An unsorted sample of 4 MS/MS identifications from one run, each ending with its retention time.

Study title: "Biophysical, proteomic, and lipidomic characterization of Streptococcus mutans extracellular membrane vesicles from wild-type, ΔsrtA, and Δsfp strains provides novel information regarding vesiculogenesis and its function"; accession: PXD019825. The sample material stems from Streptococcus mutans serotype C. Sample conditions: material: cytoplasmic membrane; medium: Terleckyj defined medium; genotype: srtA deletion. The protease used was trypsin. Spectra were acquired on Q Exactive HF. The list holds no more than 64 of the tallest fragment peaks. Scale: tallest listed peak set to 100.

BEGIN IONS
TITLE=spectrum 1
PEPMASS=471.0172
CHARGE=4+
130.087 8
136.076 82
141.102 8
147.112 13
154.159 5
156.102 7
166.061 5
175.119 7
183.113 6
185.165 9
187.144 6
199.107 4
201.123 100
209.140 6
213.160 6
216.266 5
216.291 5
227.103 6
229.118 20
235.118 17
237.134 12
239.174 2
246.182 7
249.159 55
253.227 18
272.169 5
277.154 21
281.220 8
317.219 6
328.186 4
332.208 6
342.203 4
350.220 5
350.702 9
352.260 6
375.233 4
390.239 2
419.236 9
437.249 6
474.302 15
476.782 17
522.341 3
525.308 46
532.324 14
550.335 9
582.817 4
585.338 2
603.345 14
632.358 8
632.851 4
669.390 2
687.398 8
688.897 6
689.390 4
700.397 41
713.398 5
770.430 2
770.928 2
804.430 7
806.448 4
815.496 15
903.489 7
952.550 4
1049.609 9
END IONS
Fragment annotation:
147.11 → y1 +K
246.18 → y2 +V
317.22 → y3 +A
687.40 → y6 +EQI
815.50 → y7 +K
952.55 → y8 +H
476.78 → y8(2+)
1049.61 → y9 +P
525.31 → y9(2+)
582.82 → y10(2+) +D
632.36 → y11(2+) +V
688.90 → y12(2+) +I
770.43 → y13(2+) +Y
229.12 → b2 +DI
342.20 → b3 +I
130.09 → y1-17
669.39 → y6-18
201.12 → a2
185.17 → int IV-28
213.16 → int IV
235.12 → int PH
249.16 → int IY-28
277.15 → int IY
328.19 → int IVD
390.24 → int IIY
136.08 → imm. Y
770.93 → y13(2+) 13C
Interpretation: DIIYIVDPHKEQIAVK (confidence 99%)
RT (min): 64.4

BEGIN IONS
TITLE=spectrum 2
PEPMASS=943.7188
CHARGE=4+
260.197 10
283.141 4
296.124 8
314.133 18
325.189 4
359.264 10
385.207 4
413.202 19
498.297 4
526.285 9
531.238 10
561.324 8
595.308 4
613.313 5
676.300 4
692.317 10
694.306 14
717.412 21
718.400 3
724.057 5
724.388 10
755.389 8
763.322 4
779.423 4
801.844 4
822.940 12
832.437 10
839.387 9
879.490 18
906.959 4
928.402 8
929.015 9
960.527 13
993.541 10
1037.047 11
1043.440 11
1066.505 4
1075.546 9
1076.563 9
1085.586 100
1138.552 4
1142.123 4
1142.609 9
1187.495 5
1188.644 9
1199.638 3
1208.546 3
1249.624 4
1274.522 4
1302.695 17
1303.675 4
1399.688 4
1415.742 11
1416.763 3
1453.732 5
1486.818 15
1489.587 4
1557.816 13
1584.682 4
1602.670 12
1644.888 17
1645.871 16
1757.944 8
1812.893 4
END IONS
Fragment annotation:
260.20 → y2 +IK
359.26 → y3 +V
561.32 → y5 +SD
717.41 → y7 +GV
832.44 → y8 +D
960.53 → y9 +K
1075.55 → y10 +D
1188.64 → y11 +L
1302.70 → y12 +N
1486.82 → y14 +AL
779.42 → y15(2+) +A
1644.89 → y16 +S
822.94 → y16(2+)
1757.94 → y17 +L
879.49 → y17(2+)
929.02 → y18(2+) +V
993.54 → y19(2+) +Q(+0.98)
1037.05 → y20(2+) +S
1085.59 → y21(2+) +P
724.06 → y21(3+)
1142.12 → y22(2+) +L
531.24 → b5
694.31 → b6 +Y
928.40 → b8 +SF
1043.44 → b9 +D
1187.50 → b11 +SG
1274.52 → b12 +S
1489.59 → b14 +TN
1602.67 → b15 +L
801.84 → b15(2+)
1138.55 → b33(3+)
1076.56 → y21-18(2+)
283.14 → b3-18
676.30 → b6-18
763.32 → b7-18
1584.68 → b15-18
296.12 → int PSQ(+0.98)-18
314.13 → int PSQ(+0.98)
325.19 → int NLP
413.20 → int PSQ(+0.98)V
526.29 → int PSQ(+0.98)VL
613.31 → int PSQ(+0.98)VLS
724.39 → y21(3+) 13C
Interpretation: GDKTEYSFDSGSTNLPSQ(+0.98)VLSAALNLDKDGVSDVIK (confidence 98%)
RT (min): 127.2

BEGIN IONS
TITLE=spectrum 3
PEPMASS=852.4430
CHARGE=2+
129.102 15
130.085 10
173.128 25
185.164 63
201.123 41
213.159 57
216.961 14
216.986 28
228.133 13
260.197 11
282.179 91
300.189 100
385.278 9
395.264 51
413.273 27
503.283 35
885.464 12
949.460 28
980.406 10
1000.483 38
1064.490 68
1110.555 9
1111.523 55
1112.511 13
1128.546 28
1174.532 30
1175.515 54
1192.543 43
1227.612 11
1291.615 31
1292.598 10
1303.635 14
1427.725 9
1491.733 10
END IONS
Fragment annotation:
260.20 → y2 +LK
503.28 → y4 +NE
949.46 → y8
1064.49 → y9 +N(+0.98)
1192.54 → y10 +Q
1291.62 → y11 +V
1491.73 → y13 +SL
213.16 → b2 +IV
300.19 → b3 +S
413.27 → b4 +L
129.10 → y1-18
130.09 → y1-17
885.46 → y8-64
1000.48 → y9-64
1128.55 → y10-64
1174.53 → y10-18
1175.52 → y10-17
1227.61 → y11-64
1427.73 → y13-64
282.18 → b3-18
395.26 → b4-18
185.16 → a2
385.28 → a4
173.13 → int SL-28
201.12 → int SL
228.13 → int VQ
Interpretation: IVSLVQN(+0.98)GEM(+15.99)INELK (confidence 99%)
RT (min): 73.3

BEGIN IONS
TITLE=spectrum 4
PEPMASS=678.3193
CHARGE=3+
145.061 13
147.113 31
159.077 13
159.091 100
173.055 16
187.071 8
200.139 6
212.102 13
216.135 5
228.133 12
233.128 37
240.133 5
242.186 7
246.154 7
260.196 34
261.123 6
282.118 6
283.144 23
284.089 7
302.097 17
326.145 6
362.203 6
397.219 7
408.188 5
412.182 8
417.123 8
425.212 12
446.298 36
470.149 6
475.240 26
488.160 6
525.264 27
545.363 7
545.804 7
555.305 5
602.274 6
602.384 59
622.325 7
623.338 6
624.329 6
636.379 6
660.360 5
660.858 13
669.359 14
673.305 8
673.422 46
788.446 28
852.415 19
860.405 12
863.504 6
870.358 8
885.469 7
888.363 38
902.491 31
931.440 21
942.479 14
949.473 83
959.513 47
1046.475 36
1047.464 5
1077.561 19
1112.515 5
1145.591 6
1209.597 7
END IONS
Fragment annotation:
147.11 → y1 +K
260.20 → y2 +L
446.30 → y4 +SV
545.36 → y5 +V
602.38 → y6 +G
673.42 → y7 +A
788.45 → y8 +D
902.49 → y9 +N
959.51 → y10 +G
1145.59 → y11 +W
173.06 → b2 +N(+0.98)G
302.10 → b3 +E
417.12 → b4 +D
488.16 → b5 +A
888.36 → b9
242.19 → y2-18
885.47 → y9-17
942.48 → y10-17
284.09 → b3-18
470.15 → b5-18
870.36 → b9-18
145.06 → a2
159.08 → int GT
187.07 → int GE
200.14 → int AK
228.13 → int AGV
159.09 → imm. W
Interpretation: N(+0.98)GEDAKGTNWGNDAGVSVLK (confidence 98%)
RT (min): 57.3